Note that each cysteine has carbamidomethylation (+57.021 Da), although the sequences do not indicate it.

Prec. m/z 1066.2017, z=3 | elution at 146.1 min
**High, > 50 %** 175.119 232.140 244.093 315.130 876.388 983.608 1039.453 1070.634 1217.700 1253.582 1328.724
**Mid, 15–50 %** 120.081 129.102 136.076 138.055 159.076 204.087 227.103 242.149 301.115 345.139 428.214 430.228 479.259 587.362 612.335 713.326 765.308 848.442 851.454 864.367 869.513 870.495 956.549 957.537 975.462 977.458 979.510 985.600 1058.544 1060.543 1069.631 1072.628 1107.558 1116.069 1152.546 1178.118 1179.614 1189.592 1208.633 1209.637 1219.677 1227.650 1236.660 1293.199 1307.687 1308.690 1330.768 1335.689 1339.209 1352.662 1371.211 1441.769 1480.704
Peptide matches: {"DQGYSDVVLVTGLLQQGAVTLYYSM(ox)GFQK": 0.90}
Molecular formula: C144H222N34O46S
Theoretical neutral mass: 3195.5798 Da
Matched intensity: 31%
Protein: N-acetyltransferase 8 (Nat8, Q9JIY7)
Position in protein: 167-195
Peak labels: 120.081 [imm F] | 129.102 [y1-H2O] | 136.076 [imm Y] | 244.093 [b2] | 301.115 [b3] | 479.259 [y4] | 713.326 [y6] | 765.308 [b7] | 864.367 [b8] | 876.388 [y7] | 975.462 [y8-CH4SO] | 977.458 [b9] | 1039.453 [y8] | 1152.546 [y9] | 1189.592 [y10-CH4SO] | 1253.582 [y10] | 1352.662 [y11] | 1480.704 [y13]

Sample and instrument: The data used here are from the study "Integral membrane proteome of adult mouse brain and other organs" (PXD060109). Source species: Mus musculus. Conditions of this sample: genotype: wild type; material: kidney; extract: integral membrane fraction (carbonate-extracted); time: adult. The enzyme used for digestion was trypsin.